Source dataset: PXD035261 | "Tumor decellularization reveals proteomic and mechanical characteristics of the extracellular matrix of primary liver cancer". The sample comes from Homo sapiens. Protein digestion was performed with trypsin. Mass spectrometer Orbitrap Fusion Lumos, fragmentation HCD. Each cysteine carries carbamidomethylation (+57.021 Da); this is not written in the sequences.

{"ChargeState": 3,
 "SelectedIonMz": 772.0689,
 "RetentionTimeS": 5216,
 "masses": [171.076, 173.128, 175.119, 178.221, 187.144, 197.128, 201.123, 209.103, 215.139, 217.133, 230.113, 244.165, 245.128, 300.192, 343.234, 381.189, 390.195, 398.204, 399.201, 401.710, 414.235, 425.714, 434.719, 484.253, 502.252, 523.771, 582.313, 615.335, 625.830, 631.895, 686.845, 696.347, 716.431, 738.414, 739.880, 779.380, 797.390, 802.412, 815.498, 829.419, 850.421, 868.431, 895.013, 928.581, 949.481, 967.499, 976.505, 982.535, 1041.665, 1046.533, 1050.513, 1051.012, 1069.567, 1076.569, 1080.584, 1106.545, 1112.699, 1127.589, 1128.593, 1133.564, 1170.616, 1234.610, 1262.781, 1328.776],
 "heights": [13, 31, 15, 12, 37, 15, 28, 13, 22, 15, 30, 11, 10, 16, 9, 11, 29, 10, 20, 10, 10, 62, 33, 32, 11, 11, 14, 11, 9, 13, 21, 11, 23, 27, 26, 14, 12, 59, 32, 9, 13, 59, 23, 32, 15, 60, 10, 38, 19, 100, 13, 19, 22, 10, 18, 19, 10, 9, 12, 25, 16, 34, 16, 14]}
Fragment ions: 343.234 y3, 802.412 y8, 401.710 y8^2, 949.481 y9, 1046.533 y10, 523.771 y10^2, 1133.564 y11, 1234.610 y12, 209.103 b2, 381.189 b4, 696.347 b7, 797.390 b8, 399.201 b8^2, 868.431 b9, 434.719 b9^2, 967.499 b10, 484.253 b10^2, 1080.584 b11, 738.414 y8-CH4SO, 982.535 y10-CH4SO, 1069.567 y11-CH4SO, 1170.616 y12-CH4SO, 779.380 b8-H2O, 390.195 b8-H2O^2, 850.421 b9-H2O, 425.714 b9-H2O^2, 582.313 b12-H2O^2, 625.830 b13-H2O^2, 187.144 internal-LT-CO, 197.128 internal-PV, 215.139 internal-LT, 217.133 internal-PF-CO, 245.128 internal-PF
Suggested sequence: AHATPAFTAVLTSPFPASGM(ox)PVK - medium, 75%; else AHATPAFTAVLTSPFP(ox)ASGMPVK - very low, 25%
Protein match: Collagen alpha-2(VIII) chain (COL8A2, P25067) | Taxon: Homo sapiens | Measured neutral mass: 2313.185 Da